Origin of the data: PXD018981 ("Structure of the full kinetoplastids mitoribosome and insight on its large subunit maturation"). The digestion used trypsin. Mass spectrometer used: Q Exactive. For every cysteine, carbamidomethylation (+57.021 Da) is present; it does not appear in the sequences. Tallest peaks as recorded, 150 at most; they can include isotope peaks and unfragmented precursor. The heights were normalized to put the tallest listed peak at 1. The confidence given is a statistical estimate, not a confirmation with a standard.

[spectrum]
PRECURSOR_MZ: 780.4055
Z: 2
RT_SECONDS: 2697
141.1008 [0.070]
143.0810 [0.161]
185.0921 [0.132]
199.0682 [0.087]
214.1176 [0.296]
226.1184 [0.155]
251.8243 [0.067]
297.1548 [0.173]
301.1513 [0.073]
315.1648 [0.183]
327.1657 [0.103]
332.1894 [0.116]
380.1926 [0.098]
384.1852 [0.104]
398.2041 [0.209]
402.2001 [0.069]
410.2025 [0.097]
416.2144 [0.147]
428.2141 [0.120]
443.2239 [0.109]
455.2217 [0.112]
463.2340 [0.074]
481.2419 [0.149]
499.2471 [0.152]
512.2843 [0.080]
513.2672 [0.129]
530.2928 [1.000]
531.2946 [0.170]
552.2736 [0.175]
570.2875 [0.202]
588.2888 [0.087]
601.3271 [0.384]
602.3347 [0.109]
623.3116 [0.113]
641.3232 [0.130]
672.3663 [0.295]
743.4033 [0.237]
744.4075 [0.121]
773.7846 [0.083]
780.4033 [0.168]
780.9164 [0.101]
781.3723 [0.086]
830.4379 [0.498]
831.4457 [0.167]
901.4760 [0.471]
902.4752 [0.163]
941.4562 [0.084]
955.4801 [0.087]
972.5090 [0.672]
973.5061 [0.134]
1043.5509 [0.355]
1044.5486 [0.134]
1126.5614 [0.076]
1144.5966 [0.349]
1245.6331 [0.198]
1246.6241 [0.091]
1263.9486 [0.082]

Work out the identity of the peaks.
b2 143.0810
b3 214.1176
b4-H2O 297.1548
internal-AAAS 301.1513
b4 315.1648
y3 332.1894
internal-APTN 384.1852
b5-H2O 398.2041
b5 416.2144
b6-H2O 499.2471
y5-H2O 512.2843
y5-NH3 513.2672
y5 530.2928
y5 isotope 531.2946
b7-H2O 570.2875
b7 588.2888
y6 601.3271
y6 isotope 602.3347
b8-H2O 641.3232
y7 672.3663
y8 743.4033
y8 isotope 744.4075
precursor++ 780.4033
y9 830.4379
y9 isotope 831.4457
y10 901.4760
y10 isotope 902.4752
b12-H2O 941.4562
y11-NH3 955.4801
y11 972.5090
y11 isotope 973.5061
y12 1043.5509
y12 isotope 1044.5486
y13 1144.5966
y14 1245.6331

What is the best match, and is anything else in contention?
AAATTTAAASAAAPTNAK
Certainty: 99%

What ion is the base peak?
For m/z 530.2928, the assignment is y5: the last 5 residues (PTNAK), charge 1+.

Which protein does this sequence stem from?
Uncharacterized protein (C3747_33g219, A0A2V2X438, Trypanosoma cruzi), residues 12 to 29 (other genes whose proteins hold it: 1).

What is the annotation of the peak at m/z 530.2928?
Ion y5 is the peak at m/z 530.2928: the last 5 residues (PTNAK), charge 1+.

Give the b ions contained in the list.
b2, b3, b4, b5 and b7.